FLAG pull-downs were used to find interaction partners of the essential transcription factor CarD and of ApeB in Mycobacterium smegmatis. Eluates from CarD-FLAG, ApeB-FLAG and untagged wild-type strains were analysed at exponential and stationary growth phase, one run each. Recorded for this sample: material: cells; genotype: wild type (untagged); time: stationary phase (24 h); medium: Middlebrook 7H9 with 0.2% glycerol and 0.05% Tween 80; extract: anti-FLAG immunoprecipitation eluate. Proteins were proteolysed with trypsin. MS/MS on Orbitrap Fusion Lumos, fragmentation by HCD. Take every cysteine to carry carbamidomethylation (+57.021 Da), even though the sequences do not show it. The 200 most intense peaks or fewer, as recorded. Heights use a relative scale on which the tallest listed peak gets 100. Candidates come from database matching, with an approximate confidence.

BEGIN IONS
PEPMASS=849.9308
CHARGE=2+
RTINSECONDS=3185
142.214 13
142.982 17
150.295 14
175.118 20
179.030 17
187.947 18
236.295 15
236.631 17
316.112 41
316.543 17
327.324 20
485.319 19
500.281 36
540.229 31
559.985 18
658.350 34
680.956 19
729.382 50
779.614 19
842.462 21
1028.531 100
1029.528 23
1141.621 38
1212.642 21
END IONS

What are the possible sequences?
1. ELDEAIGEIAGTPLDR - high

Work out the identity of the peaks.
175.118 = y1, 500.281 = y4, 658.350 = y6, 729.382 = y7, 842.462 = y8, 1028.531 = y10, 1141.621 = y11, 1212.642 = y12, 540.229 = b5-H2O, 316.112 = internal DEA, 1029.528 = y10 iso1

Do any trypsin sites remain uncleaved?
No missed cleavages.

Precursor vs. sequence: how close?
Theoretical m/z 849.9309; mass error -0.1 ppm.

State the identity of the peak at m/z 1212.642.
The ion at m/z 1212.642 is y12, corresponding to the last 12 residues (AIGEIAGTPLDR), charge 1+.

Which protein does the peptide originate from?
Diacylglycerol O-acyltransferase (MSMEI_0283, I7G2T9), residues 99 to 114.